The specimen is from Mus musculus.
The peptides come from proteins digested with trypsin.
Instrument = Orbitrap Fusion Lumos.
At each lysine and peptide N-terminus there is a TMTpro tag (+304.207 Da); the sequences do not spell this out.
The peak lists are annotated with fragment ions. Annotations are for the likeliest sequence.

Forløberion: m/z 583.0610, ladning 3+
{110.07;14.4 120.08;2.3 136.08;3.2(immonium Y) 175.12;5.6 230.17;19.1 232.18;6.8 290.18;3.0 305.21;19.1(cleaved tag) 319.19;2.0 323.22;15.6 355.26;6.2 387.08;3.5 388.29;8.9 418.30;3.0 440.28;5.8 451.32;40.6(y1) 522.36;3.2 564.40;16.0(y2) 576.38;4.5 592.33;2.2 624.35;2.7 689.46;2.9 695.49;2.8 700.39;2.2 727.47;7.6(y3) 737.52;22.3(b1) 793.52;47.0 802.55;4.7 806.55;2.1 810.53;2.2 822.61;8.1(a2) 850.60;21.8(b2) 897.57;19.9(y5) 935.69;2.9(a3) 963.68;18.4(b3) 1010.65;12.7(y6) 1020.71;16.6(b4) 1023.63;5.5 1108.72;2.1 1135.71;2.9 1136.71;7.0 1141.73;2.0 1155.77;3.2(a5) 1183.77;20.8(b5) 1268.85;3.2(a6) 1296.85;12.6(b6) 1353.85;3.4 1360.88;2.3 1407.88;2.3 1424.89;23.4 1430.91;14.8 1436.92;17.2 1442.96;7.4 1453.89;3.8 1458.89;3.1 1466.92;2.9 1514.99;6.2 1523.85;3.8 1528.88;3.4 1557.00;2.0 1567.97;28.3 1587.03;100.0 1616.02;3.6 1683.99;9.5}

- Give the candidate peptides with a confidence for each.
  KILGYIK
Chance of being right: 95%